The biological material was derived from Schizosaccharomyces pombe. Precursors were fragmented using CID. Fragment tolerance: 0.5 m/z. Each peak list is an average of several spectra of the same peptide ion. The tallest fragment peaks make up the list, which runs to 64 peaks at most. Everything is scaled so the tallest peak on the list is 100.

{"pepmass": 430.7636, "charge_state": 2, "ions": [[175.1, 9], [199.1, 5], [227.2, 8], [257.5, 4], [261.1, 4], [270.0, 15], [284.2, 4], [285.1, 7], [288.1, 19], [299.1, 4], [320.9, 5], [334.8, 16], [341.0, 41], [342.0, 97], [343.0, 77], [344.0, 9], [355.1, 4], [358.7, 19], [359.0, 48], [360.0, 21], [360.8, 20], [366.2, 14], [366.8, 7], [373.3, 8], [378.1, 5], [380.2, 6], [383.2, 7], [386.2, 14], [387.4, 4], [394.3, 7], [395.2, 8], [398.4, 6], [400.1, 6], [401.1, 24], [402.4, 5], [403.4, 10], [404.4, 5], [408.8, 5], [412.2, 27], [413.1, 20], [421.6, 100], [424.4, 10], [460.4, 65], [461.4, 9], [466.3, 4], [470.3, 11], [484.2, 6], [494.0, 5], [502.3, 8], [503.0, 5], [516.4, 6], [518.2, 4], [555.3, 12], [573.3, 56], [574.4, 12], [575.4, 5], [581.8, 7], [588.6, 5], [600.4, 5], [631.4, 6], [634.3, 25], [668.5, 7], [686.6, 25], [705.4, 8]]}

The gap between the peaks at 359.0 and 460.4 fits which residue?
Gap 101.4: threonine (T), residue mass 101.0.

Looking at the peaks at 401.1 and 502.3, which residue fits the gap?
gap=101.2; residue=threonine (T); residue mass=101.0

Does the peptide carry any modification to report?
No, none.

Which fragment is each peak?
359.0 = y3 +AIR | 460.4 = y4 +T | 573.3 = y5 +L | 401.1 = b4 | 502.3 = b5 +T | 383.2 = b4-H2O | 484.2 = b5-H2O | 175.1 = y1 or b2 | 270.0 = b3-H2O or y2-H2O | 288.1 = b3 or y2 | 555.3 = b6-H2O or y5-H2O | 686.6 = y6 or b7 | 421.6 = precursor-H2O 2+ | 461.4 = y4 iso1 | 574.4 = y5 iso1

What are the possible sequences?
SSLLTAIR, probability 99%